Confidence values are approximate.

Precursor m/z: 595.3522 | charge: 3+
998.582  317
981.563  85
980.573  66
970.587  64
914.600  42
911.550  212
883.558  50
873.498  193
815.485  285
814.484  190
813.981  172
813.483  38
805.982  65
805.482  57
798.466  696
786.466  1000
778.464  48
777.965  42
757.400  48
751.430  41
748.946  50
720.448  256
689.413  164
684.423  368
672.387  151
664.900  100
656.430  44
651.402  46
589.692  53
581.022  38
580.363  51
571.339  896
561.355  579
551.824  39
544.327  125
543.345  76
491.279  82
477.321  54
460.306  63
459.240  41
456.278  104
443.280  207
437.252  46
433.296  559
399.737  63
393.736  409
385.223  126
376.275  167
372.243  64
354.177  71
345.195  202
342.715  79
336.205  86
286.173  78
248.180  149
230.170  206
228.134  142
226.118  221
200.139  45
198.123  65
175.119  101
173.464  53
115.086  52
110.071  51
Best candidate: (+229.16)-AAAQINLSPQQGK(+229.16)
Certainty: secure, 99%
Formula: C72[13C]8H136N20[15N]2O23
Theoretical neutral mass: 1783.0358 Da
Backbone bonds with an ion: 11 of 12
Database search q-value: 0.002
From protein: glutaminase (CTHT_0037180, G0S7W0)
Protein's organism: Chaetomium thermophilum
Precursor neutral mass: 1783.035 Da
Order taken from the database: A1-A2
Interpreted peaks: [(786.466, "y5"), (571.339, "b4"), (798.466, "b6"), (561.355, "y3"), (433.296, "y2"), (393.736, "y5++"), (684.423, "b5"), (998.582, "b8"), (226.118, "internal PQ"), (911.550, "b7"), (443.280, "b3"), (230.170, "whole tag"), (873.498, "y6"), (376.275, "y1"), (689.413, "y4"), (672.387, "y4-NH3"), (228.134, "internal IN"), (385.223, "y5-NH3++"), (544.327, "y3-NH3"), (981.563, "b8-NH3"), (543.345, "y3-H2O"), (354.177, "internal PQQ"), (980.573, "b8-H2O"), (198.123, "internal PQ-CO"), (970.587, "a8"), (372.243, "b2"), (883.558, "a7"), (437.252, "y6++"), (200.139, "internal IN-CO"), (656.430, "a5")]

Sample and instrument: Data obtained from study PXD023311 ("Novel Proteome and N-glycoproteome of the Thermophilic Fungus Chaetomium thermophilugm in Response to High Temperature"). The sample was prepared from Thermochaetoides thermophila. Sample details: strain: CGMCC 3.17990; material: mycelium; medium: CCM medium; time: 3 days growth; temperature: 30, 50 and 55 °C mixed in one TMT set; fraction: 17. The peptides result from digestion with trypsin. Measured on Q Exactive Plus (HCD).